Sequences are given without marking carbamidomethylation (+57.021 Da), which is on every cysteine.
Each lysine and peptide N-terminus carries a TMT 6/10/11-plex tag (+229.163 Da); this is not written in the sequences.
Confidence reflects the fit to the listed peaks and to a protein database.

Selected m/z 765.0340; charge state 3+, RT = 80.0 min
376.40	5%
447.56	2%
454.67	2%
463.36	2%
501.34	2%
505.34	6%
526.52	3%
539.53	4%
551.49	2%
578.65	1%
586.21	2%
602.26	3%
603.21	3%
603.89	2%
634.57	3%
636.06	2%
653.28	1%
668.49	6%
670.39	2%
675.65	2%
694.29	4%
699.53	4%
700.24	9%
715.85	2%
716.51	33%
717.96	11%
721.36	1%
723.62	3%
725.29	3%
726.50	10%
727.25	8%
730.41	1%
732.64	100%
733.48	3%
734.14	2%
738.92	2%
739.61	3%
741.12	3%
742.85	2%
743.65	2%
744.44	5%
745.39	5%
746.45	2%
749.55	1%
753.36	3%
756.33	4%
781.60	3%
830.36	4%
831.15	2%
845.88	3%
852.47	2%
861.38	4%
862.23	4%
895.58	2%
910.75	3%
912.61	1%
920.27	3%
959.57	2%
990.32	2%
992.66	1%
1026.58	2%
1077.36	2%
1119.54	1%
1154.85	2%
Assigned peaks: 732.64 = precursor-H3PO4+++, 716.51 = b10++, 505.34 = y2, 744.44 = y4-H2O, 376.40 = y1, 539.53 = b8-H3PO4++, 634.57 = y3, 910.75 = b14-H3PO4++, 723.62 = b4, 781.60 = b12-H3PO4++, 526.52 = b3-H3PO4, 845.88 = b13-H3PO4++, 852.47 = b5
Proposed peptides:
1) RGT[Phospho]VEGS[Phospho]VQEVQEEK, 99%
Modifications: phosphorylation on T3 and phosphorylation on S7
Molecular formula: C84[13C]8H157N23[15N]2O38P2
Calculated mass: 2292.0806 Da
Precursor error: -0.2 ppm
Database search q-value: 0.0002
Protein match: PHD finger protein 24 (Phf24, Q80TL4)
Protein positions: 45-59
Taxon: Mus musculus
Measured neutral mass: 2292.080 Da
Order not shown by the fragments: R1-V4, G6-E10, V11-Q12

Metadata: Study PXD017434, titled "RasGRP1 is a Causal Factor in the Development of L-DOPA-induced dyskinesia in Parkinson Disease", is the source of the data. Biological source: Mus musculus. The digest was prepared with trypsin. Recorded with CID fragmentation (instrument: Orbitrap Fusion). Expect fragment mass errors of up to 0.5 m/z.